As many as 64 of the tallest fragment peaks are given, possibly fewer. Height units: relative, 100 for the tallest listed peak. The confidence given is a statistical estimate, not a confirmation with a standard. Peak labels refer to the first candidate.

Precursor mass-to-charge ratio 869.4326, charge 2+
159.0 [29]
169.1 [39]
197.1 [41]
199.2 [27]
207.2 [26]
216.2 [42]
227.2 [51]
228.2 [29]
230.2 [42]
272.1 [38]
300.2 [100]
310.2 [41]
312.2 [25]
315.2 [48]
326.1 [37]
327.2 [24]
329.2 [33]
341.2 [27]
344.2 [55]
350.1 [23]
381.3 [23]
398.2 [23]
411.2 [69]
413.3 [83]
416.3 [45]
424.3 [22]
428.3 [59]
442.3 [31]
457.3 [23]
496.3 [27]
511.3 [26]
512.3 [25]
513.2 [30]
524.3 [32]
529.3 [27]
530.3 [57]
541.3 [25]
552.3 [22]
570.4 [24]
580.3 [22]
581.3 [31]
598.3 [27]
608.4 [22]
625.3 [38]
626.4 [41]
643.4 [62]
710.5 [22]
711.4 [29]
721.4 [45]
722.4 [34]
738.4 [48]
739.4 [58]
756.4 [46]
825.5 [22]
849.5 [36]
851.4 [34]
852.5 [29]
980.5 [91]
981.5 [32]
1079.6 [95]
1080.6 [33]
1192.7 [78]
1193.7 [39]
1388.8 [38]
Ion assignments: y9 (1079.6) | y8 (980.5) | y10 (1192.7) | y6 (721.4) | y10 isotope (1193.7) | y12 (1388.8) | y7 (849.5) | y9 isotope (1080.6) | y8 isotope (981.5) | b5-NH3 (529.3) | a2 (207.2) | b3 (350.1)
Candidate: AYDPVLVMQQMGVMR
Est. probability: 0.90
Modified residues: none; Elemental formula: C75H124N20O21S3; Precursor mass error: +5.4 ppm; Share of listed intensity explained: 22%; Bond coverage: 6 of 14; From protein: Transmembrane protein (Tb03.48K5.720, Q582P1); Residues: 279-293; Observed mass: 1736.851 Da

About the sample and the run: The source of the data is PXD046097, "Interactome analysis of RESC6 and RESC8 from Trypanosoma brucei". The sample was prepared from Trypanosoma brucei. Sample conditions: strain: procyclic form 29-13; material: mitochondrial extract; extract: streptavidin pulldown of biotinylated proteins; genotype: RESC8-TurboID, RESC14 RNAi. The enzyme used for digestion was trypsin. Note that the data were acquired on Orbitrap Fusion Lumos with HCD fragmentation. Fragment m/z values are accurate only to about 0.5.